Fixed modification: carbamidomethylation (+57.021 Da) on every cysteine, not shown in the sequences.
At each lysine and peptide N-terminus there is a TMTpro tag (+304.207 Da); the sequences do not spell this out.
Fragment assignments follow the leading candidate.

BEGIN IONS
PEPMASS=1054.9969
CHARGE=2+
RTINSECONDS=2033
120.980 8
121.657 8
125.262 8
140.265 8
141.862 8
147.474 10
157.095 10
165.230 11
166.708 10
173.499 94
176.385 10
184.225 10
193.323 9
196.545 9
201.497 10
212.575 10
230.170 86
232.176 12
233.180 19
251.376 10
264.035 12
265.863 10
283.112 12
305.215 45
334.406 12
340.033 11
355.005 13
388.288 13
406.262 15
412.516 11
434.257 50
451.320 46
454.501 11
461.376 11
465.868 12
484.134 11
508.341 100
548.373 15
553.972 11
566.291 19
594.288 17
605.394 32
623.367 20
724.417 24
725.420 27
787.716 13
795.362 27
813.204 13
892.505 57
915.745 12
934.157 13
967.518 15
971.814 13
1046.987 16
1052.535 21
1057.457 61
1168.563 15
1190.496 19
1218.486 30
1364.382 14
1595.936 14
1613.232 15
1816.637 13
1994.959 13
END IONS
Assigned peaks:
451.320 y1
508.341 y2
623.367 y3
724.417 y4
892.505 y6
1052.535 y7
434.257 b1
594.288 b2
795.362 b4
1057.457 b6
406.262 a1
566.291 a2
305.215 cleaved tag
Best candidate: ECSNFDCPATDGK (99%)
Formula: C75[13C]14H139N19[15N]4O31S2 | Theoretical neutral mass: 2107.9800 Da | Precursor error: -0.4 ppm | Share of listed intensity explained: 38% | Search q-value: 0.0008 | Protein: Adhesion G protein-coupled receptor B2 (Adgrb2, D3ZN99) | Residues the ladder does not order: S3-N4, F5-D6, P8-A9

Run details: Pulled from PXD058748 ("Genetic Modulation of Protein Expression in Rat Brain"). The sample material stems from Rattus norvegicus. The sample: material: whole brain. Protease used: trypsin. Instrument = Orbitrap Fusion; fragmentation = HCD.